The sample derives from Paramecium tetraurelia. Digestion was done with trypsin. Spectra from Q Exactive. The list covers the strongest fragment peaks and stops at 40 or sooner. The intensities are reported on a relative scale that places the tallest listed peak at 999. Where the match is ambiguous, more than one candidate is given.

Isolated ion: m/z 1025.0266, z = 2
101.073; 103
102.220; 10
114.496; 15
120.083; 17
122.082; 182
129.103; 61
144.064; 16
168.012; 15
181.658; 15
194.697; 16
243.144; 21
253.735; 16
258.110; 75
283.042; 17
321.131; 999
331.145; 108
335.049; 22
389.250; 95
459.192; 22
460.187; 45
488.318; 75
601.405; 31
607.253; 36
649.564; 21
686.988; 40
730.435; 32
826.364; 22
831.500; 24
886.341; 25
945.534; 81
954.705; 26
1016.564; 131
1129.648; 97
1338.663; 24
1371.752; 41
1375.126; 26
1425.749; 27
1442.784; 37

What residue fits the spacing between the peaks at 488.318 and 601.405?
A gap of 113.087 fits leucine or isoleucine (L/I), residue mass 113.084.

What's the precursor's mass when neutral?
First m/z − 1.00728, then × 2: 2048.039 Da.

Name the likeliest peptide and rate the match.
MAQEFANQLANTEIVNKK
ID confidence: 0.99
Other candidates: none

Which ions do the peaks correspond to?
y3 389.250; y4 488.318; y5 601.405; y6 730.435; y7 831.500; y8 945.534; y9 1016.564; y10 1129.648; y12 1371.752; y13 1442.784; b3 331.145; b4 460.187; b5 607.253; y1-H2O 129.103; y13-NH3 1425.749; immonium F 120.083

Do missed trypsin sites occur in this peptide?
1 missed, following K17.

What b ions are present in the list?
b3, b4 and b5.

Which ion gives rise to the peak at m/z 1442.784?
At m/z 1442.784: y13, corresponding to the last 13 residues (ANQLANTEIVNKK), charge 1+.